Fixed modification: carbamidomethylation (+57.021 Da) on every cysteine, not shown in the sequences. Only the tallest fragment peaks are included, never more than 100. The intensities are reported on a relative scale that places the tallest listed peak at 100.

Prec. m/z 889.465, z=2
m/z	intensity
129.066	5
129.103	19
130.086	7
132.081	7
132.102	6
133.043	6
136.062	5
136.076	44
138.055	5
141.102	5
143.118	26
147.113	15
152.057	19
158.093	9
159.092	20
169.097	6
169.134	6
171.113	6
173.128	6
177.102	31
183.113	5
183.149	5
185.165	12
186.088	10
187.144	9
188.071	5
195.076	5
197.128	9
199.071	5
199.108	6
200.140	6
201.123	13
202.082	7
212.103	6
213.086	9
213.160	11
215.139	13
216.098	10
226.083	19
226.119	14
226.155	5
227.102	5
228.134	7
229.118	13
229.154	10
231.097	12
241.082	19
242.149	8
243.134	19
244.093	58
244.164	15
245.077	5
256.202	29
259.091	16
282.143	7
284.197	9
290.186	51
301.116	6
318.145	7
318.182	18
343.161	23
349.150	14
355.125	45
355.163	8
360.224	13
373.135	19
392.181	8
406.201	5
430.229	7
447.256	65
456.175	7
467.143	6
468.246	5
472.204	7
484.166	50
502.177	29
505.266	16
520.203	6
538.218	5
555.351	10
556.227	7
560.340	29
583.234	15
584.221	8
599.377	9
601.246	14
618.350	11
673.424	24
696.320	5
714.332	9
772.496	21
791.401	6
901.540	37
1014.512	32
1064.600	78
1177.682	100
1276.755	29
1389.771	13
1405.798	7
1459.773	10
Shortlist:
1. EENEVLYEVLISNVK - 99%
PTMs: none
Monoisotopic mass: 1776.9145 Da
Explained intensity: 61%
Backbone bonds with an ion: 12 of 14
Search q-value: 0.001
Protein match: Carboxypeptidase B (Cpb1, B2RS76)
Organism: Mus musculus
Peak annotations:
129.103,y(1)-18
130.086,y(1)-17
136.076,imm. Y
147.113,y(1)
173.128,internal-IS-28
183.113,internal-IS-18
185.165,internal-VL-28
201.123,internal-IS
202.082,internal-SN
213.160,internal-VL
216.098,internal-EN-28
226.083,internal-EN-18
229.118,internal-EV
229.154,y(2)-17
231.097,a(2)
241.082,b(2)-18
244.093,internal-EN
259.091,b(2)
343.161,internal-NEV
355.125,b(3)-18
360.224,y(3)
373.135,b(3)
392.181,internal-YEV
430.229,y(4)-17
447.256,y(4)
472.204,internal-ENEV
484.166,b(4)-18
502.177,b(4)
505.266,internal-EVLY
560.340,y(5)
583.234,b(5)-18
584.221,b(5)-17
601.246,b(5)
673.424,y(6)
696.320,b(6)-18
714.332,b(6)
772.496,y(7)
901.540,y(8)
1064.600,y(9)
1177.682,y(10)
1276.755,y(11)
1405.798,y(12)

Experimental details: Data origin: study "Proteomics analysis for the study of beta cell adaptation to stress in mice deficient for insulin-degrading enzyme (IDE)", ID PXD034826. In terms of species, the sample is from Mus musculus. The sample: strain: NOD; material: pancreatic islets. The protease used was trypsin. These spectra were measured on timsTOF. Where isotope peaks gave a fragment's charge, it was converted to its singly charged m/z.